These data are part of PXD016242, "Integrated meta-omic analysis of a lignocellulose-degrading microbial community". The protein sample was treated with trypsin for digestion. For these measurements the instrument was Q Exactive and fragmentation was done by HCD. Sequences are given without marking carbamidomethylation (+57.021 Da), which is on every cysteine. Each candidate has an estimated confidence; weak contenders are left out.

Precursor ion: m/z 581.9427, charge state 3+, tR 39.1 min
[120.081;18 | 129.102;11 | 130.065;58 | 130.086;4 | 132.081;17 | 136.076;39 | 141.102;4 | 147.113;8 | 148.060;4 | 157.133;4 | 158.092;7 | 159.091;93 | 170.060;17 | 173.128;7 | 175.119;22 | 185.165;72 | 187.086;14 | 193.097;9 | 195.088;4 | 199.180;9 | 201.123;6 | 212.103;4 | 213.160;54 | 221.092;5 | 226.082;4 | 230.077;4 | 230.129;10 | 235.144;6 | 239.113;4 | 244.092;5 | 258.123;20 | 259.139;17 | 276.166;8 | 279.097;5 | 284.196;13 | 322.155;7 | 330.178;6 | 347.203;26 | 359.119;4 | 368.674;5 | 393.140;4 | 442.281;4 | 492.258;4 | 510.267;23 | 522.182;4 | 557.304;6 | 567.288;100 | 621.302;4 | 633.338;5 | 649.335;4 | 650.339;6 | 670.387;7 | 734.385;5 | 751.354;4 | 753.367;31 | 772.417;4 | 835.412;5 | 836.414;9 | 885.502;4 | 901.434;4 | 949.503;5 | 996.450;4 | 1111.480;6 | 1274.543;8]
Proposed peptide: VLAWYDNEWGYATR - 0.99
Mods: none | Theoretical neutral mass: 1742.8053 Da | Mass error: +0.6 ppm | Explained intensity: 69% | Bonds covered: 11 of 13 | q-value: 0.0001 | Protein: Glyceraldehyde-3-phosphate dehydrogenase (gap, B5Y8H9) | Taxon: Coprothermobacter proteolyticus | Observed mass: 1742.806 Da
Marked peaks:
* 175.119 = y1
* 276.166 = y2
* 347.203 = y3
* 510.267 = y4
* 567.288 = y5
* 753.367 = y6
* 996.450 = y8
* 1111.480 = y9
* 1274.543 = y10
* 213.160 = b2
* 284.196 = b3
* 633.338 = b5
* 158.092 = y1-NH3
* 259.139 = y2-NH3
* 330.178 = y3-NH3
* 492.258 = y4-H2O
* 368.674 = y6-NH3(2+)
* 185.165 = a2
* 193.097 = GY-CO internal
* 221.092 = GY internal
* 226.082 = NE-H2O internal
* 230.077 = DN internal
* 230.129 = AW-CO internal
* 244.092 = NE internal
* 258.123 = AW internal
* 279.097 = YD internal
* 359.119 = DNE internal
* 393.140 = YDN internal
* 522.182 = YDNE internal
* 136.076 = immonium Y
* 159.091 = immonium W